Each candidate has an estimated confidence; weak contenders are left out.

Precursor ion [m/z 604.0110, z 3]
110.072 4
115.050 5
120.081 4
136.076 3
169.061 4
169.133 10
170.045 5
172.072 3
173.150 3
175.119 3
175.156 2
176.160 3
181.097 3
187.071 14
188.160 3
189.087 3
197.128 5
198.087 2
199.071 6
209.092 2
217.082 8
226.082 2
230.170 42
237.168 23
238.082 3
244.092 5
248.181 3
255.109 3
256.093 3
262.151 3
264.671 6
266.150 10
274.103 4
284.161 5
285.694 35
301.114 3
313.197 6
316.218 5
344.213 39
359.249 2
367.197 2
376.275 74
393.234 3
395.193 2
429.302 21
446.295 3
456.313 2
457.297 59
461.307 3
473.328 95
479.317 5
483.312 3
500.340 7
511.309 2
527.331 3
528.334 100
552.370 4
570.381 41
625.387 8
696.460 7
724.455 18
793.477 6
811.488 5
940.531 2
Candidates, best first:
1) [+229.1629]-NLAPVSEGGGEPPK[+229.1629] (confidence 0.99)
Mods: a TMT 6/10/11-plex tag on the N-terminus and a TMT 6/10/11-plex tag on K14; Molecular formula: C74[13C]8H134N18[15N]2O25; Theoretical neutral mass: 1809.0038 Da; Matched intensity: 89%; Bond coverage: 10 of 13; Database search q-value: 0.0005; Observed mass: 1809.011 Da; Stretches of unproven order: G8-E11
Labelled peaks: {"376.275": "y1 +K[+229.1629]", "473.328": "y2 +P", "237.168": "y2++", "570.381": "y3 +P", "285.694": "y3++", "344.213": "b1 +[+229.1629]-N", "457.297": "b2 +L", "528.334": "b3 +A", "625.387": "b4 +P", "724.455": "b5 +V", "811.488": "b6 +S", "940.531": "b7 +E", "359.249": "y1-NH3", "552.370": "y3-H2O", "511.309": "b3-NH3", "793.477": "b6-H2O", "316.218": "a1", "429.302": "a2", "500.340": "a3", "696.460": "a5", "115.050": "internal GG", "169.061": "internal EG-H2O", "169.133": "internal PV-CO", "172.072": "internal GGG", "187.071": "internal EG", "189.087": "internal SE-CO", "197.128": "internal PV", "199.071": "internal SE-H2O", "217.082": "internal SE", "226.082": "internal EGG-H2O", "244.092": "internal EGG", "256.093": "internal SEG-H2O", "266.150": "internal PVS-H2O", "274.103": "internal SEG", "284.161": "internal PVS", "301.114": "internal EGGG", "230.170": "whole tag"}

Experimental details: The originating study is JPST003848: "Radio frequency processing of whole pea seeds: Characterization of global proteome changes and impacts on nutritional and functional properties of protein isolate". The biological source of the sample is Lathyrus oleraceus subsp. oleraceus. Recorded for this sample: material: seed protein isolate. Proteolytic enzyme: trypsin. MS2 spectra: HCD, acquired on Q Exactive.